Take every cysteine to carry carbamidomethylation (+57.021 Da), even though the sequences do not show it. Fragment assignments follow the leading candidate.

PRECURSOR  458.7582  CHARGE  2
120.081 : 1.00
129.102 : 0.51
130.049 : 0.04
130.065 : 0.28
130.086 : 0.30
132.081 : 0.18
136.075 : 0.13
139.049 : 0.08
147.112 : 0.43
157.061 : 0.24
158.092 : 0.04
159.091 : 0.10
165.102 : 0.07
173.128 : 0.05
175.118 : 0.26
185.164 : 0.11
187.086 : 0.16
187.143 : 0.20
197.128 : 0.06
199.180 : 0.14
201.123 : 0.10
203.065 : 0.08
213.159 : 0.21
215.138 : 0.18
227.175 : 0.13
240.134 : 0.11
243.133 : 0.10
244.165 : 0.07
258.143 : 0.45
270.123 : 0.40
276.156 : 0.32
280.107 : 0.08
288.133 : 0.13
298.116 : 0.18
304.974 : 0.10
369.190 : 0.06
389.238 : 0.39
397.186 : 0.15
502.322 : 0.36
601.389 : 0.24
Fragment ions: y1-H2O (129.10) | y1-NH3 (130.09) | y1 (147.11) | imm W (159.09) | y2-H2O (258.14) | y2 (276.16) | a2 (288.13) | b2-H2O (298.12) | y3 (389.24) | b3-H2O (397.19) | y4 (502.32) | y5 (601.39)
Top candidate: EWVLLEK (99%)
Formula: C44H69N9O12
Error: -5.1 ppm
Matched intensity: 43%
Backbone bonds with an ion: 5 of 6
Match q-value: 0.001
Source protein: Exportin-4 (Xpo4, Q9ESJ0)
Protein positions: 81-87
Organism: Mus musculus

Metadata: Sample: Mus musculus. Recorded for this sample: material: male germ cells; fraction: fraction 1. Digestion was done with trypsin. These are HCD spectra acquired on Q Exactive HF.